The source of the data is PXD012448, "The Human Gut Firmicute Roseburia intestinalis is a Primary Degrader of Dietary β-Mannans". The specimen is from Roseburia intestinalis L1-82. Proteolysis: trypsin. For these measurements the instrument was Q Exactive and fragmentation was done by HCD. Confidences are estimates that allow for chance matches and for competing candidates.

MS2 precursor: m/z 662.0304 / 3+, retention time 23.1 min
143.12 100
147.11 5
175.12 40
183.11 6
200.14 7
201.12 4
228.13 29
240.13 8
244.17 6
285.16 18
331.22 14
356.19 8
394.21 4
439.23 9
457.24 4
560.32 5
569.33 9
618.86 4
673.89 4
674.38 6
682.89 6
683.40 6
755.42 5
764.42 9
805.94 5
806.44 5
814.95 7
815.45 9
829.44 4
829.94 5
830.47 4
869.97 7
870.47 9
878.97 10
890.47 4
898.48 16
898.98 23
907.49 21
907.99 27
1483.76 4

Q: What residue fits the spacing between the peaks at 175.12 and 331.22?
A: For a gap of 156.10, the match is arginine (R), with residue mass 156.10.

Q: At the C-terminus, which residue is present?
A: It is arginine (R).

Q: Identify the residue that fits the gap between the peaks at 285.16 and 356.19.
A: Between the peaks lies a gap of 71.03, matching alanine (A), for which the residue mass is 71.04.

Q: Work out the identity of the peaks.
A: y1+ +R 175.12 | y2+ +R 331.22 | y9++ 569.33 | y10++ +V 618.86 | y11++ +Q 682.89 | y12++ +Y 764.42 | y13++ +T 814.95 | y15++ +GA 878.97 | y16++ +G 907.49 | b2+ +[Carbamidomethyl]-IG 228.13 | b3+ +G 285.16 | b4+ +A 356.19 | b5+ +T 457.24 | y9-H2O++ 560.32 | y11-H2O++ 673.89 | y11-NH3++ 674.38 | y12-H2O++ 755.42 | y13-H2O++ 805.94 | y13-NH3++ 806.44 | y15-H2O++ 869.97 | y16-H2O++ 898.48 | b5-H2O+ 439.23 | a1+ 143.12 | a2+ 200.14 | y11++ isotope 683.40 | y13++ isotope 815.45 | y15-H2O++ isotope 870.47 | y16-H2O++ isotope 898.98 | y16++ isotope 907.99

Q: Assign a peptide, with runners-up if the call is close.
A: [Carbamidomethyl]-IGGATYQVPIEVRPDRR
Chance of being right: 90%

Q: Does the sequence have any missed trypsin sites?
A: Yes, 1; the enzyme did not cut after R16.

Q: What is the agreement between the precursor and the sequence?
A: Using the theoretical m/z of 662.0289, one obtains an error of +2.2 ppm.

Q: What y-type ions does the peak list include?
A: y1, y2, y9, y10, y11, y12, y13, y15 and y16.